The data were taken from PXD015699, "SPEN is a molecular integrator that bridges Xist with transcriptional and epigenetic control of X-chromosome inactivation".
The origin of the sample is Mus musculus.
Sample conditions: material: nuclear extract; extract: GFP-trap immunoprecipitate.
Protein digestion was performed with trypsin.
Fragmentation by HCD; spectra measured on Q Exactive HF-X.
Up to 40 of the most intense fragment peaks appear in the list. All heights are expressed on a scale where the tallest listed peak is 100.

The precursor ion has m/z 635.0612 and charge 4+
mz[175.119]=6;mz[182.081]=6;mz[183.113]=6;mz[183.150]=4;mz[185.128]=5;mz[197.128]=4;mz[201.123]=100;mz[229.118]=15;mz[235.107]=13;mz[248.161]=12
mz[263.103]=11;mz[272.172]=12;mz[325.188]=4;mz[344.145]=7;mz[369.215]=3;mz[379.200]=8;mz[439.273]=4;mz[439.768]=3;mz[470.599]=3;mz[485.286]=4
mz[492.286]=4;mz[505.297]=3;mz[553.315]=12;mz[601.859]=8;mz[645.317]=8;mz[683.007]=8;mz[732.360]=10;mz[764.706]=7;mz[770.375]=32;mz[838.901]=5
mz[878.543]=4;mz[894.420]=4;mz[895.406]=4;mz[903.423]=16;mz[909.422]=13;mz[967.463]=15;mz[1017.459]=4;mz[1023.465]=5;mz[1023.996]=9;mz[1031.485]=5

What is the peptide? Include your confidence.
DIDFLKEEEHDRFLEEIMTK (99%)

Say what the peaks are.
201.123 = a2, 770.375 = y18^3, 903.423 = y14^2, 967.463 = y15^2, 229.118 = b2, 235.107 = int DF-CO, 248.161 = y2, 263.103 = int DF, 732.360 = y6-H2O, 683.007 = y16^3, 645.317 = y15^3, 379.200 = y3, 344.145 = b3, 1023.465 = b16^2, 838.901 = y13^2, 492.286 = y4

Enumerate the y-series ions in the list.
y2, y3, y4, y13, y14, y15, y16 and y18.

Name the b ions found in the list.
b2, b3 and b16.